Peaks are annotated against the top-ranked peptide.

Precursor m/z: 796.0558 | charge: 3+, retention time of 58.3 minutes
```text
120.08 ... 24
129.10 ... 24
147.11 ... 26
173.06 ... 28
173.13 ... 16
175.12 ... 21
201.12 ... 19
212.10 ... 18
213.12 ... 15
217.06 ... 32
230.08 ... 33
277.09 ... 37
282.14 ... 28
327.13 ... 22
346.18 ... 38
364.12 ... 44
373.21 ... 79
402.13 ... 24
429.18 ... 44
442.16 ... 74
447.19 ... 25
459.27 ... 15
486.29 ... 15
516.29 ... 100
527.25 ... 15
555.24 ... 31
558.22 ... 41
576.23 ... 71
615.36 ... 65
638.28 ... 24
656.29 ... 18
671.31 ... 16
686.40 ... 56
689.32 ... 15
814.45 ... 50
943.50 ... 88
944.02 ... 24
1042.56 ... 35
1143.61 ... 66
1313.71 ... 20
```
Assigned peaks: 175.12 -> y1 +R; 346.18 -> y3 +GN; 459.27 -> y4 +L; 516.29 -> y5 +G; 615.36 -> y6 +V; 686.40 -> y7 +A; 814.45 -> y8 +Q; 943.50 -> y9 +E; 1042.56 -> y10 +V; 1143.61 -> y11 +T; 213.12 -> b2 +[Formyl]-IA; 447.19 -> b4 +SM[Oxidation]; 576.23 -> b5 +E; 689.32 -> b6 +I; 282.14 -> b3-H2O; 429.18 -> b4-H2O; 558.22 -> b5-H2O; 671.31 -> b6-H2O; 173.13 -> TV-CO internal; 201.12 -> TV internal; 212.10 -> PN internal; 230.08 -> ND internal; 277.09 -> M[Oxidation]E internal; 327.13 -> PND internal; 364.12 -> SM[Oxidation]E internal; 442.16 -> PNDD internal; 555.24 -> PNDDI internal; 656.29 -> PNDDIT internal
Rank 1: [Formyl]-IASM[Oxidation]EIPNDDITVEQAVGLGNR 0.90
Mods: formylation on the N-terminus and oxidation on M4
Mass error: -1.1 ppm
Intensity explained: 77%
Taxon: Mus musculus
Measured neutral mass: 2385.146 Da

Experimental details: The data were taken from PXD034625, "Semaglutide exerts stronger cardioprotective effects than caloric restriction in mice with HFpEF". Organism(s): Mus musculus. Recorded for this sample: material: blood plasma. For digestion, trypsin was used. Fragmented using HCD.